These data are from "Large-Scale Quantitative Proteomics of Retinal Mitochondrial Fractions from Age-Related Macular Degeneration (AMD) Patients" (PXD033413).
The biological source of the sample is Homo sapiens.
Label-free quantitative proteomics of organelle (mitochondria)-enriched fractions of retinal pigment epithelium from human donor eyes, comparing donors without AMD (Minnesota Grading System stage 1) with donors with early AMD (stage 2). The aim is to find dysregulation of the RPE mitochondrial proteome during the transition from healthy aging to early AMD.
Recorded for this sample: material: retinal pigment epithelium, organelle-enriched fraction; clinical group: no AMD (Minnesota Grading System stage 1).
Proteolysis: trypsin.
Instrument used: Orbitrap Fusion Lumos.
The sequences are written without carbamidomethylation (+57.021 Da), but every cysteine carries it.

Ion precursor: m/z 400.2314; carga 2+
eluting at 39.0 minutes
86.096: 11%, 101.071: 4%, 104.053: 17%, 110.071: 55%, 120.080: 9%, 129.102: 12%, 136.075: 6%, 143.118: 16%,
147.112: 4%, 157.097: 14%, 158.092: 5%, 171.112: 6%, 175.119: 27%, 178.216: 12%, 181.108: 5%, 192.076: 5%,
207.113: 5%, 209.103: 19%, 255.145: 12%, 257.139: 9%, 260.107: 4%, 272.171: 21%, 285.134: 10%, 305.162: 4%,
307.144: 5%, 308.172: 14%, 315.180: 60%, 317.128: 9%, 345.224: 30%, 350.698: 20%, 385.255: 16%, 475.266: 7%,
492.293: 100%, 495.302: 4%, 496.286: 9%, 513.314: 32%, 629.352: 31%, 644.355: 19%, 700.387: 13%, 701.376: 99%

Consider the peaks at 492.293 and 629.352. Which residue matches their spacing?
They sit 137.059 apart, and that matches histidine (H) (residue mass 137.059).

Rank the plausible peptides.
VAHFGIR (98%)

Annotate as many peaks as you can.
86.10 [immonium L/I]; 110.07 [immonium H]; 120.08 [immonium F]; 143.12 [a2]; 158.09 [y1-NH3]; 171.11 [b2]; 175.12 [y1]; 181.11 [internal AH-CO]; 209.10 [internal AH]; 257.14 [internal HF-CO]; 285.13 [internal HF]; 308.17 [b3]; 315.18 [y5(2+)]; 345.22 [y3]; 350.70 [y6(2+)]; 475.27 [y4-NH3]; 492.29 [y4]; 629.35 [y5]; 700.39 [y6]